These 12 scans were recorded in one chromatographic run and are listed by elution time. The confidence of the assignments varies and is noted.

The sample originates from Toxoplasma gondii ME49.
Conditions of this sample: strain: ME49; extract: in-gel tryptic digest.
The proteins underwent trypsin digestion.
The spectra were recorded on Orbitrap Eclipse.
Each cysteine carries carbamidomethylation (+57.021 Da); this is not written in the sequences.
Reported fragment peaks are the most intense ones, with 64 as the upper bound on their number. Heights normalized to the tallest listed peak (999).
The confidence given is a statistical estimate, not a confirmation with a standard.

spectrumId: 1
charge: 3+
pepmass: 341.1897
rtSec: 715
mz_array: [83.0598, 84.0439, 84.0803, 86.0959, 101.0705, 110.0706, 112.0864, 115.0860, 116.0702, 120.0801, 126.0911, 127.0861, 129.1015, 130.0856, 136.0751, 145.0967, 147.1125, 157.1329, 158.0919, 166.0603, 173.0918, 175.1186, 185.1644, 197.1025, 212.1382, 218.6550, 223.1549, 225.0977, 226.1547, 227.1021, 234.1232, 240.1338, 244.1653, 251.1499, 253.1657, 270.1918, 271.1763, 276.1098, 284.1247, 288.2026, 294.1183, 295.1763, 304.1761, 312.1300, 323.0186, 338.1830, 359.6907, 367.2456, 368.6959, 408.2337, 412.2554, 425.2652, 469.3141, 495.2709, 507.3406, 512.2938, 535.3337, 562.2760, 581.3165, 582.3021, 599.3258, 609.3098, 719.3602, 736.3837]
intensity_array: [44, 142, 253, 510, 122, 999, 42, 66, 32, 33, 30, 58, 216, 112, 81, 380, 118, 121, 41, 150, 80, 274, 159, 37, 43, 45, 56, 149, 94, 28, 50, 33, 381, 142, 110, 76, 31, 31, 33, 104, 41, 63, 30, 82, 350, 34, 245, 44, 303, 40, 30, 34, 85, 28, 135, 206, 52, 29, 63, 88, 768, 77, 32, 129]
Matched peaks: 86.0959 L/I immonium, 110.0706 H immonium, 112.0864 R-17 immonium, 145.0967 a2, 158.0919 y1-17, 173.0918 b2, 175.1186 y1, 197.1025 internal HS-28, 223.1549 internal IH-28, 225.0977 internal HS, 251.1499 internal IH, 270.1918 y2-18, 271.1763 y2-17, 288.2026 y2, 294.1183 internal HSS-18, 312.1300 internal HSS, 338.1830 internal IHS, 359.6907 y6-18(2+), 368.6959 y6(2+), 408.2337 y3-17, 425.2652 y3, 495.2709 y4-17, 512.2938 y4, 581.3165 y5-18, 582.3021 y5-17, 599.3258 y5, 719.3602 y6-17, 736.3837 y6
Plausible peptides:
* TAIHSSHLR (prob. 99%)
Theoretical neutral mass: 1020.5465 Da
Explained intensity: 59%
Measured neutral mass: 1020.547 Da

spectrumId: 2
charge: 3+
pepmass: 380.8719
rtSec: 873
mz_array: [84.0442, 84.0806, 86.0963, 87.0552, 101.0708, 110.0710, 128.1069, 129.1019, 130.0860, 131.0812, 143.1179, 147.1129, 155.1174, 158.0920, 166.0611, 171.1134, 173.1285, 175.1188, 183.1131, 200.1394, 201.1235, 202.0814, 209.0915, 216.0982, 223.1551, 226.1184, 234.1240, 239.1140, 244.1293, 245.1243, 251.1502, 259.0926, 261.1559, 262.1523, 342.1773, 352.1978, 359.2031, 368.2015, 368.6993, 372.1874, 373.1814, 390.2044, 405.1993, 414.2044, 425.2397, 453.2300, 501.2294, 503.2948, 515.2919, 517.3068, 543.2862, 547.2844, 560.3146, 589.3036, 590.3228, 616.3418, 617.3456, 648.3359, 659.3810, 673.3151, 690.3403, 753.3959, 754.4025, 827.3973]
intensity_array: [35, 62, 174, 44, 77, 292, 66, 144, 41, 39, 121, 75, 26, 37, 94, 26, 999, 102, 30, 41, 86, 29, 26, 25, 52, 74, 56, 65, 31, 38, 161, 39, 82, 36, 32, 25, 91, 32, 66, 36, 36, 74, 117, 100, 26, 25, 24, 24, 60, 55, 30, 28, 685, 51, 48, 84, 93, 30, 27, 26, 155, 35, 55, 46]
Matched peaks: 84.0442 E-18 immonium, 84.0806 K-17 immonium, 86.0963 L/I immonium, 87.0552 N immonium, 101.0708 Q immonium, 110.0710 H immonium, 129.1019 y1-18, 130.0860 y1-17, 131.0812 y2(2+), 147.1129 y1, 173.1285 a2, 183.1131 b2-18, 201.1235 b2, 223.1551 internal IH-28, 239.1140 internal HT, 244.1293 y2-17, 251.1502 internal IH, 261.1559 y2, 352.1978 internal IHT, 372.1874 y3-18, 390.2044 y3, 405.1993 y7-18(2+), 414.2044 y7(2+), 501.2294 y4-17, 589.3036 y5, 673.3151 y6-17, 690.3403 y6, 827.3973 y7
Plausible peptides:
* SLIHTAQENK (prob. 99%)
Theoretical neutral mass: 1139.5935 Da
Explained intensity: 57%
Measured neutral mass: 1139.594 Da

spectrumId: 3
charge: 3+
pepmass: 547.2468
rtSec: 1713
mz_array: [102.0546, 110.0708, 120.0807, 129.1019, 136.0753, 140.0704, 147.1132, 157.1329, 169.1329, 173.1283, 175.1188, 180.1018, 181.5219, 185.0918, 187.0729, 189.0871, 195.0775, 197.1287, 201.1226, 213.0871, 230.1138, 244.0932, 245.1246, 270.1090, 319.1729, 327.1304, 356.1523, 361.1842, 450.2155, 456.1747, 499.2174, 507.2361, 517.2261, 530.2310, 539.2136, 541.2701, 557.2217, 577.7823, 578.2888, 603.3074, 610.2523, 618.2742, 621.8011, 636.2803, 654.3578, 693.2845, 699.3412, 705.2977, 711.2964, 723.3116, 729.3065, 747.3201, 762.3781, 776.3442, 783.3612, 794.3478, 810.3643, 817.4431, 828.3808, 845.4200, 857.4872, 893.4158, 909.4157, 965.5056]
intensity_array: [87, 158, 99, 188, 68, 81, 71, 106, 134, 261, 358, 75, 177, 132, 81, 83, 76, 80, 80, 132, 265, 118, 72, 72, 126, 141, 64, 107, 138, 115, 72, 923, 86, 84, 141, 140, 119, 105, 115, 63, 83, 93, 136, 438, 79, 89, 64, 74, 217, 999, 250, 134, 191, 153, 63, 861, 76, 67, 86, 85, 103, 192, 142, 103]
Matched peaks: 102.0546 a1, 173.1283 internal TV-28, 175.1188 y1, 187.0729 internal GE, 201.1226 internal TV, 213.0871 b2-18, 244.0932 internal GGE, 245.1246 y2-17, 270.1090 b3-18, 319.1729 y3, 327.1304 b4-18, 450.2155 y4, 456.1747 b5-18, 507.2361 y5, 557.2217 b6-18, 618.2742 y6-18, 636.2803 y6, 705.2977 y7-18, 723.3116 y7, 729.3065 b8-18, 747.3201 b8, 776.3442 y8-18, 794.3478 y8, 828.3808 b9-18, 893.4158 y9
Plausible peptides:
* ETGGETATVASEGMGSR (prob. 99%)
Theoretical neutral mass: 1638.7155 Da
Explained intensity: 59%
Measured neutral mass: 1638.719 Da

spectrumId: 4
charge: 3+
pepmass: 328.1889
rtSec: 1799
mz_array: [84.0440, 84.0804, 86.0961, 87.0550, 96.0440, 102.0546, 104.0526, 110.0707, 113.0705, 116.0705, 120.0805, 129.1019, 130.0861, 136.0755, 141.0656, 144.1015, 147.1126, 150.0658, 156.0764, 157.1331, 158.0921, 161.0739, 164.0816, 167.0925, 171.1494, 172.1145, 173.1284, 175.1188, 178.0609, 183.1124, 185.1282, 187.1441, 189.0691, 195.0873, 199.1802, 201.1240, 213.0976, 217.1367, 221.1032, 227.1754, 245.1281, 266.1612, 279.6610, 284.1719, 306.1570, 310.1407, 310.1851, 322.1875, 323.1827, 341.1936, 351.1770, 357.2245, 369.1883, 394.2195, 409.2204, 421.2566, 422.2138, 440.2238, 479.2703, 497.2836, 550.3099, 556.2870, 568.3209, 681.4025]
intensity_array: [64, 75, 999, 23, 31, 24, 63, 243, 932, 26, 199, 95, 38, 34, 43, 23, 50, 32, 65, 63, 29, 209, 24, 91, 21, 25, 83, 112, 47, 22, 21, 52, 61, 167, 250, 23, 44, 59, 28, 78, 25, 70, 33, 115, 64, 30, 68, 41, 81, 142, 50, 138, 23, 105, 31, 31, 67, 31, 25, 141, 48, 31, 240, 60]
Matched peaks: 84.0804 K-17 immonium, 86.0961 L/I immonium, 104.0526 M immonium, 110.0707 H immonium, 129.1019 y1-18, 130.0861 y1-17, 147.1126 y1, 161.0739 a2, 189.0691 b2, 266.1612 y2-18, 284.1719 y2, 322.1875 parent-18(3+), 323.1827 y3-18, 341.1936 y3, 351.1770 internal GVGH, 497.2836 y5, 568.3209 y6, 681.4025 y7
Plausible peptides:
* GMLLAGVGHK (prob. 99%)
Theoretical neutral mass: 981.5430 Da
Explained intensity: 44%
Measured neutral mass: 981.545 Da

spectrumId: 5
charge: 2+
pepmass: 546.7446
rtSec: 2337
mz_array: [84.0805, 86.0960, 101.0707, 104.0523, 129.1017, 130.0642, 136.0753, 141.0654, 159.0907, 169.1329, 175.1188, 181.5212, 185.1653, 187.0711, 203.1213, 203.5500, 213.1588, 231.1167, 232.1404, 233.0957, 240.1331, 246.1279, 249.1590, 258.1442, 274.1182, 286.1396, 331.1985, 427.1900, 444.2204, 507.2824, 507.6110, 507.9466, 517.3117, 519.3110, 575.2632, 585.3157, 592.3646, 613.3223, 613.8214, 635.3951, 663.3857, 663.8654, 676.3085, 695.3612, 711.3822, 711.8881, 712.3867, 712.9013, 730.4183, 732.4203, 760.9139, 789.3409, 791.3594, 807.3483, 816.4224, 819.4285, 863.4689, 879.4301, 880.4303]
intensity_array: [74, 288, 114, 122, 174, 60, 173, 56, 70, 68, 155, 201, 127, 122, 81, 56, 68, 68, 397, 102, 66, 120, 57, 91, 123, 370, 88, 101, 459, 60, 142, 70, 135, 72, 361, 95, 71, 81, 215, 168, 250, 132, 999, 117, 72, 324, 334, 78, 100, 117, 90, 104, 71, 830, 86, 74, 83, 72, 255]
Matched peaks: 104.0523 M immonium, 175.1188 y1, 187.0711 b2, 203.1213 internal VM-28, 231.1167 internal VM, 232.1404 y2, 233.0957 internal MT, 258.1442 a3, 286.1396 b3, 427.1900 y4-17, 444.2204 y4, 575.2632 y5, 676.3085 y6, 789.3409 y7-18, 807.3483 y7
Plausible peptides:
* ADVMTMPDGR (prob. 99%)
Theoretical neutral mass: 1091.4740 Da
Explained intensity: 45%
Measured neutral mass: 1091.475 Da

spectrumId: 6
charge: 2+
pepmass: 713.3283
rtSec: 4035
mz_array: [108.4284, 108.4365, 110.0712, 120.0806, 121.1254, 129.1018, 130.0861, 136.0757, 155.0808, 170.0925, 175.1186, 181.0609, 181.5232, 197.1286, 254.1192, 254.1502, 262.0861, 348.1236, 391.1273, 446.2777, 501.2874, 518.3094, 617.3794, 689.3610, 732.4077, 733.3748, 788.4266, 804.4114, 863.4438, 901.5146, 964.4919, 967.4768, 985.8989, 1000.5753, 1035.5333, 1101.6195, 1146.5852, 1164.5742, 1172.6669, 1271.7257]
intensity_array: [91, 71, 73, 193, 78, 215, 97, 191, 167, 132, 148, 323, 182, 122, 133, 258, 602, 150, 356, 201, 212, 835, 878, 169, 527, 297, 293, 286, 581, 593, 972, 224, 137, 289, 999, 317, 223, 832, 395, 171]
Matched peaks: 120.0806 F immonium, 175.1186 y1, 197.1286 internal VP, 262.0861 b2, 348.1236 internal M(+15.99)EA, 391.1273 b3, 501.2874 y4-17, 518.3094 y4, 617.3794 y5, 732.4077 y6, 863.4438 y7, 964.4919 y8, 1035.5333 y9, 1164.5742 y10
Plausible peptides:
* NM(+15.99)EATMDVPVFR (prob. 99%)
Theoretical neutral mass: 1424.6428 Da
Explained intensity: 57%
Measured neutral mass: 1424.642 Da

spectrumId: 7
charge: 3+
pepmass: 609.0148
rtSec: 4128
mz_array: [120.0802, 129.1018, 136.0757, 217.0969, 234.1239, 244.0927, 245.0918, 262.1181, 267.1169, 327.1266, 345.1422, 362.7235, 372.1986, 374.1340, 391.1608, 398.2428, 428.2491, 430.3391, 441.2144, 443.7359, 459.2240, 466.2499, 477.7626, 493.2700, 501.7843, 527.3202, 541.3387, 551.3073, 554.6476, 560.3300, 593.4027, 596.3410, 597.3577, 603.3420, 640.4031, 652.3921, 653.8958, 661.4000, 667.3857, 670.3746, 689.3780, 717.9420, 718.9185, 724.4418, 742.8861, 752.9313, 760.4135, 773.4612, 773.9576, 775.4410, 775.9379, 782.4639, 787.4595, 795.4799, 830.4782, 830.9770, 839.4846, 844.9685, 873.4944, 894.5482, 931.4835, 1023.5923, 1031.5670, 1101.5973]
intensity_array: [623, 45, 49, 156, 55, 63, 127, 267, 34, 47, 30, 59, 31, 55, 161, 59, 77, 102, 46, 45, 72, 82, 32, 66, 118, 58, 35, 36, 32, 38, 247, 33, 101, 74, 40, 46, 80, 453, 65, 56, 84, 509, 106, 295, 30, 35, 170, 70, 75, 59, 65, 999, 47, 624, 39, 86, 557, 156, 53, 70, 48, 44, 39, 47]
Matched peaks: 120.0802 F immonium, 234.1239 a3, 244.0927 internal GGE, 262.1181 b3, 391.1608 b4, 603.3420 parent-17(3+), 717.9420 y12(2+), 752.9313 b14-18(2+), 773.4612 y13-18(2+), 773.9576 y13-18(2+) M+1, 782.4639 y13(2+), 830.4782 y15-18(2+), 830.9770 y15-17(2+), 839.4846 y15(2+)
Plausible peptides:
* FGGEFVLPGHILVRQR (prob. 60%)
Measured neutral mass: 1824.023 Da

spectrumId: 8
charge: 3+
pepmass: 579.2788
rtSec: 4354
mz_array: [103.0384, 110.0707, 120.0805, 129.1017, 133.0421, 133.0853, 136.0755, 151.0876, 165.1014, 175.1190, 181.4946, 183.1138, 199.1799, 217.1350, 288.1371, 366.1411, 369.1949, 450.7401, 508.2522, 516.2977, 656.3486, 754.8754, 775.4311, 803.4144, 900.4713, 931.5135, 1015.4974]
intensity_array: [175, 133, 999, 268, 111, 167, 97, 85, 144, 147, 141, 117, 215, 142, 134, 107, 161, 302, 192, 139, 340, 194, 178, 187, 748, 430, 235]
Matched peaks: 110.0707 H immonium, 120.0805 F immonium, 175.1190 y1, 288.1371 b3-18, 450.7401 y8(2+), 508.2522 y9(2+), 656.3486 y6, 803.4144 y7, 900.4713 y8, 1015.4974 y9
Plausible peptides:
* GTFQMGVDPFSTVHGR (prob. 90%)
Theoretical neutral mass: 1734.8148 Da
Explained intensity: 54%
Measured neutral mass: 1734.815 Da

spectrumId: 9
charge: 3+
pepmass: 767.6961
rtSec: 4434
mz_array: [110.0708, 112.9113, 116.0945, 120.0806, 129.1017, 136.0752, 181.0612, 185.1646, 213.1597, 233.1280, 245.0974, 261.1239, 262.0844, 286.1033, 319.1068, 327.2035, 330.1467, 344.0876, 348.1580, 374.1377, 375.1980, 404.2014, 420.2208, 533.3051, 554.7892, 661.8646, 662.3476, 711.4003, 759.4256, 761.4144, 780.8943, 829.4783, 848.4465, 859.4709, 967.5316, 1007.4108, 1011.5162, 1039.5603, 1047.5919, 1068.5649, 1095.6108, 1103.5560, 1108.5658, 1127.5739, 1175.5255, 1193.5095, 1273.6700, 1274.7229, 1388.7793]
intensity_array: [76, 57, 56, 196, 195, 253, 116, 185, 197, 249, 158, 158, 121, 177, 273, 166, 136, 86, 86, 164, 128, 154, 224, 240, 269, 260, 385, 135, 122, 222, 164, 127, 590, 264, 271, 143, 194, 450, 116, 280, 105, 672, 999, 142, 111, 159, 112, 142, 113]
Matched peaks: 120.0806 F immonium, 136.0752 Y immonium, 330.1467 internal PYS-18, 348.1580 internal PYS, 374.1377 internal PM(+15.99)E, 420.2208 y4, 533.3051 y5, 554.7892 y10(2+), 662.3476 y6, 761.4144 y7, 848.4465 y8, 1007.4108 b10-18, 1011.5162 y9, 1108.5658 y10, 1193.5095 b12
Plausible peptides:
* ASFPM(+15.99)ESTTGPAPYSVELSTGR (prob. 90%)
Theoretical neutral mass: 2300.0631 Da
Explained intensity: 41%
Measured neutral mass: 2300.066 Da

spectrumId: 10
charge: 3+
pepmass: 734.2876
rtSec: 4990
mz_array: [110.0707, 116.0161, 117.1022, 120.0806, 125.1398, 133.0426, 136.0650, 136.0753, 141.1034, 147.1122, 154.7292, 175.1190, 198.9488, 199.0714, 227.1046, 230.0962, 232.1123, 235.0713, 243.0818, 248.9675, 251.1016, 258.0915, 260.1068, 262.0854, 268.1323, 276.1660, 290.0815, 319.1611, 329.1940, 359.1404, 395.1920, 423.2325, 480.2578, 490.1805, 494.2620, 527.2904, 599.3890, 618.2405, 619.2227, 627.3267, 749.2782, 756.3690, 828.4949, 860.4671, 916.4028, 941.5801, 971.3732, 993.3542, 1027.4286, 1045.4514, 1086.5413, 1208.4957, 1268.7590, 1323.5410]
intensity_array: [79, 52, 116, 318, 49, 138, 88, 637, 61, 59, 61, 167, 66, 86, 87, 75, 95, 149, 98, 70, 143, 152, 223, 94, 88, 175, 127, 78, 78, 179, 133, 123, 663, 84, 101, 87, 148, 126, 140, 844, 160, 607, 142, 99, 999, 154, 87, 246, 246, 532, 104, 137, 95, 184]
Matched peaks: 120.0806 F immonium, 133.0426 C(cam) immonium, 136.0753 Y immonium, 175.1190 y1, 230.0962 internal CP-28, 232.1123 a2, 258.0915 internal CP, 260.1068 b2, 262.0854 internal CT, 276.1660 y2, 290.0815 internal EC, 359.1404 internal PCT, 423.2325 y3, 480.2578 y4, 490.1805 internal PCTM, 618.2405 b5, 619.2227 internal PCTME, 627.3267 y5, 749.2782 b6, 756.3690 y6, 916.4028 y7, 971.3732 y15(2+), 993.3542 b8, 1027.4286 y8-18, 1045.4514 y8, 1208.4957 y9, 1323.5410 y10
Plausible peptides:
* VCPCTMEDYECEFGFTR (prob. 99%)
Theoretical neutral mass: 2199.8370 Da
Explained intensity: 75%
Measured neutral mass: 2199.841 Da

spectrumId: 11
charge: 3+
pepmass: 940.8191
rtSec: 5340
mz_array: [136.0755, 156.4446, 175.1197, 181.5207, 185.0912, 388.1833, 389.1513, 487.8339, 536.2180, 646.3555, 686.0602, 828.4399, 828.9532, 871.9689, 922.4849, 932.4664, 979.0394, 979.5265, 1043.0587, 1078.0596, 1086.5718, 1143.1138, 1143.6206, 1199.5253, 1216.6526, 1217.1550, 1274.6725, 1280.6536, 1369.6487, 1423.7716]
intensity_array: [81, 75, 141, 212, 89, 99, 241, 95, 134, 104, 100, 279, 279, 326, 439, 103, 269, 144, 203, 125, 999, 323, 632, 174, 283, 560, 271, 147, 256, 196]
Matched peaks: 175.1197 y1, 185.0912 internal SP, 389.1513 b3, 536.2180 b4, 646.3555 y6, 828.4399 y15(2+), 871.9689 y16(2+), 922.4849 y17(2+), 979.0394 y18(2+), 1043.0587 y19(2+), 1078.0596 y20-17(2+), 1086.5718 y20(2+), 1143.1138 y21(2+), 1143.6206 y21(2+) M+1, 1216.6526 y22(2+), 1217.1550 y22(2+) M+1, 1274.6725 y12
Plausible peptides:
* MEQFISQLTSPQRPSSPLFPSSSLR (prob. 90%)
Theoretical neutral mass: 2819.4276 Da
Explained intensity: 73%
Measured neutral mass: 2819.435 Da

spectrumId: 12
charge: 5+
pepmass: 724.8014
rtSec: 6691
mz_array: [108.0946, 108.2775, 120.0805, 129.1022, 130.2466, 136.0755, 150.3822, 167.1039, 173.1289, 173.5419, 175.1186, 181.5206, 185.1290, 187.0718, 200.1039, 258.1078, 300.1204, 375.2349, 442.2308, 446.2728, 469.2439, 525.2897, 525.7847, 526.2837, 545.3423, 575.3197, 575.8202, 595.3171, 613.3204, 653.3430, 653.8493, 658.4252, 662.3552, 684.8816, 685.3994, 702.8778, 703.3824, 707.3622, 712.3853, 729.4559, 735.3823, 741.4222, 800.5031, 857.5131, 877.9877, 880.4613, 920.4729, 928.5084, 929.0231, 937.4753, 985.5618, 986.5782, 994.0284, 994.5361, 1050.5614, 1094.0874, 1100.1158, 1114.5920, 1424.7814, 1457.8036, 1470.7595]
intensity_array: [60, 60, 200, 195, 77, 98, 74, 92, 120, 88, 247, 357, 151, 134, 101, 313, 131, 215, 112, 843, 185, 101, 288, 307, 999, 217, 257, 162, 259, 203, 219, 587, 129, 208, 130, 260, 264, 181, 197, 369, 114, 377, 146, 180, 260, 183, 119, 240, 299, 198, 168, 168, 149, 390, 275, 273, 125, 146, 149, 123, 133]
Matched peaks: 120.0805 F immonium, 175.1186 y1, 185.1290 internal AL, 187.0718 internal DA, 200.1039 internal AGA, 300.1204 internal PDS, 375.2349 y3, 446.2728 y4, 469.2439 b9(2+), 525.7847 b10(2+), 526.2837 b10(2+) M+1, 545.3423 y5, 575.3197 b11(2+), 575.8202 b11(2+) M+1, 613.3204 internal PDSSIL, 653.3430 b13-18(2+), 653.8493 b13-18(2+) M+1, 658.4252 y6, 662.3552 b13(2+), 702.8778 b14-18(2+), 703.3824 b14-17(2+), 729.4559 y7, 800.5031 y8, 857.5131 y9, 880.4613 b8, 937.4753 b9, 985.5618 y11, 1050.5614 b10, 1457.8036 y15
Plausible peptides:
* DKHDASLLGLVSSVPDSSILKPEFVGAGAALVAVTR (prob. 90%)
Theoretical neutral mass: 3618.9621 Da
Explained intensity: 58%
Measured neutral mass: 3618.971 Da